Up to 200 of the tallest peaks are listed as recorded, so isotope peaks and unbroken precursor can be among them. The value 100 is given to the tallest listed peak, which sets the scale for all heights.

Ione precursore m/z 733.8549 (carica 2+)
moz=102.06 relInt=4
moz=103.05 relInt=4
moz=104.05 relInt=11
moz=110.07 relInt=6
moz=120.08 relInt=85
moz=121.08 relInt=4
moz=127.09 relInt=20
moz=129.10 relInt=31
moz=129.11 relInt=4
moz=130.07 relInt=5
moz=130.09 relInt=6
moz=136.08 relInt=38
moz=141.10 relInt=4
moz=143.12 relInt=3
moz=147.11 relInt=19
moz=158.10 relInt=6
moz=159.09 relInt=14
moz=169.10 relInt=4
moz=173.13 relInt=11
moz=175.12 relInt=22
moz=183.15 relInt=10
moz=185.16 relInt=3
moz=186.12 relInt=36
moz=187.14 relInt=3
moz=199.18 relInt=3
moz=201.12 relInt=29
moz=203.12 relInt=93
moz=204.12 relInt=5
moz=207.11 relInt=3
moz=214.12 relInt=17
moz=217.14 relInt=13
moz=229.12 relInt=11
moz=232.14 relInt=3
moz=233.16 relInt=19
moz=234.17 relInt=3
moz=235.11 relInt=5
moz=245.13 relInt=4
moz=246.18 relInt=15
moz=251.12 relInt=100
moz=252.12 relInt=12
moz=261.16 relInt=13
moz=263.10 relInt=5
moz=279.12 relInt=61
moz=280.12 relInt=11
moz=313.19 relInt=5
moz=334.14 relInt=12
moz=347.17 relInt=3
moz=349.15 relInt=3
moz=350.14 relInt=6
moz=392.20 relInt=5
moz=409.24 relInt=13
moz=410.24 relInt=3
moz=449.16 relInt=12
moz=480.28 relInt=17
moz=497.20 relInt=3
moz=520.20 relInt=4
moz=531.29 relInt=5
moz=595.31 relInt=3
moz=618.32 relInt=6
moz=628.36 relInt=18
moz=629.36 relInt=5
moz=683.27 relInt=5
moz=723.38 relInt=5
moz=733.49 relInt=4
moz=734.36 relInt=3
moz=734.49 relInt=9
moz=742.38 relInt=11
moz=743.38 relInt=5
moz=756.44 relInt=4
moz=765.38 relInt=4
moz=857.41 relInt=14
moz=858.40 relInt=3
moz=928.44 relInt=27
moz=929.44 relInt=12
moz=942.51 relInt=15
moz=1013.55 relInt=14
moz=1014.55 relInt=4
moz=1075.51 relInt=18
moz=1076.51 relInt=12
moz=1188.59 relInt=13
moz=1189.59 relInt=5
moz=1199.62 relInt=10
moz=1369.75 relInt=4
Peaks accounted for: [(104.05, "M immonium"), (120.08, "F immonium"), (121.08, "F immonium 13C"), (129.10, "y1-18"), (130.09, "y1-17"), (136.08, "Y immonium"), (147.11, "y1"), (207.11, "internal AY-28"), (217.14, "internal ML-28"), (233.16, "internal LF-28"), (234.17, "internal LF-28 13C"), (235.11, "internal AY"), (245.13, "internal ML"), (246.18, "y2"), (251.12, "a2"), (252.12, "a2 13C"), (261.16, "internal LF"), (263.10, "internal DF"), (279.12, "b2"), (280.12, "b2 13C"), (334.14, "internal FAD"), (350.14, "internal DAY"), (392.20, "b3"), (409.24, "y3"), (449.16, "internal ADFD"), (480.28, "y4"), (497.20, "internal FDAY"), (595.31, "y5"), (742.38, "y6"), (743.38, "y6 13C"), (857.41, "y7"), (928.44, "y8"), (929.44, "y8 13C"), (1075.51, "y9"), (1076.51, "y9 13C"), (1188.59, "y10"), (1189.59, "y10 13C")]
Match: FMLFADFDAYVK (prob. 99%)
Modifications: none | Calculated monoisotopic mass: 1465.6952 Da | Matched intensity: 59% | Bonds covered: 10 of 11 | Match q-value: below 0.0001 | Order not shown by the fragments: F1-M2

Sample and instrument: The sample was prepared from Dreissena polymorpha. enzyme=trypsin. Recorded on Q Exactive HF.